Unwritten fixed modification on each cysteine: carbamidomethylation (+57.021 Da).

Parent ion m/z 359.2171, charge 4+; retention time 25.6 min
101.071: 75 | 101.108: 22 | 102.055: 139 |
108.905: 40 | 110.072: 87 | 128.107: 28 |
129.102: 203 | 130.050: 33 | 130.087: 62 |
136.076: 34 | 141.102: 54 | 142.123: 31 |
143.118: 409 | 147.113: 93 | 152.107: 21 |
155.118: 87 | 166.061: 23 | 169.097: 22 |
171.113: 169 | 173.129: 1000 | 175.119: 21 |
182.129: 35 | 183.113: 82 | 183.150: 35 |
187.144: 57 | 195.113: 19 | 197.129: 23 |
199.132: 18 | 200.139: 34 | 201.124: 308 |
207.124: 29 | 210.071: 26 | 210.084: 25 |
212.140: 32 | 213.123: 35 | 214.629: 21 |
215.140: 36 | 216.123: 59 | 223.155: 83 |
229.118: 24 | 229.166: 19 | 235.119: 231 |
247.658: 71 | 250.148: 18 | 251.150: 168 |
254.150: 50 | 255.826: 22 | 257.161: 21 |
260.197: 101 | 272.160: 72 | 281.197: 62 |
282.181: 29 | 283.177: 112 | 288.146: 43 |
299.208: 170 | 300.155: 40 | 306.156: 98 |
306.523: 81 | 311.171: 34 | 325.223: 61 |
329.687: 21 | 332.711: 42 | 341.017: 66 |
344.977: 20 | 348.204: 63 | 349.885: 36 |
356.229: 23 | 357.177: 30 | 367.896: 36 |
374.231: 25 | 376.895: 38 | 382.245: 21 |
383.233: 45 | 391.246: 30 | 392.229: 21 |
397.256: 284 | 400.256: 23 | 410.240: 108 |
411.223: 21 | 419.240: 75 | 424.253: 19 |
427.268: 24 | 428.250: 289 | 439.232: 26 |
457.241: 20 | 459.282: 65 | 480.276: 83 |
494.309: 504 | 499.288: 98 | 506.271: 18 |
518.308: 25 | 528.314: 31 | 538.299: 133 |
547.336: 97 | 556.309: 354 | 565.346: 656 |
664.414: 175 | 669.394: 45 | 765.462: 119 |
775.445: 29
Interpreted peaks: y1 +K 147.113, y2 +I 260.197, y3 +H 397.256, y3²⁺ 199.132, y4 +P 494.309, y4²⁺ 247.658, y5 +A 565.346, y5²⁺ 283.177, y6 +V 664.414, y6²⁺ 332.711, y7 +T 765.462, y7²⁺ 383.233, y7³⁺ 255.826, b2 +KA 200.139, b3 +V 299.208, b4 +E 428.250, b4²⁺ 214.629, b5 +A 499.288, b5²⁺ 250.148, b6 +G 556.309, b7 +L 669.394, y1-H2O 129.102, y1-NH3 130.087, y7-H2O²⁺ 374.231, y9-H2O²⁺ 459.282, b2-H2O 182.129, b2-NH3 183.113, b3-H2O 281.197, b3-NH3 282.181, b3-H2O²⁺ 141.102, b4-H2O 410.240, b4-NH3 411.223, b6-H2O 538.299, a1 101.108, a4 400.256, a6 528.314, internal AV-CO 143.118, internal AP 169.097, internal AV 171.113, internal TV-CO 173.129, internal LT-CO 187.144, internal LT-H2O 197.129, internal TV 201.124, internal PH-CO 207.124, internal LT 215.140, internal HI-CO 223.155, internal VE 229.118, internal PH 235.119, internal HI 251.150, internal GLT-H2O 254.150, internal GLT 272.160, internal AVE 300.155, internal APH 306.156, internal PHI 348.204, internal VEAG 357.177, internal APHI 419.240, E immonium 102.055, H immonium 110.072
Match: KAVEAGLTVAPHIK [99%]
PTMs: none | Bonds covered: 12 of 13 | Protein: Aconitate hydratase (acnA, Q0K8F1)

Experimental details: The sample under study is from Cupriavidus necator H16. Conditions of this sample: strain: H16 (DSM 428); genome: GCA_000009285.2; material: whole cells; setting: chemostat steady state; medium: minimal medium, ammonium limitation (fructose carbon source); dilution rate: 0.20 per hour. Protease for the digest: trypsin. Spectra were acquired by HCD fragmentation; the instrument was Q Exactive HF.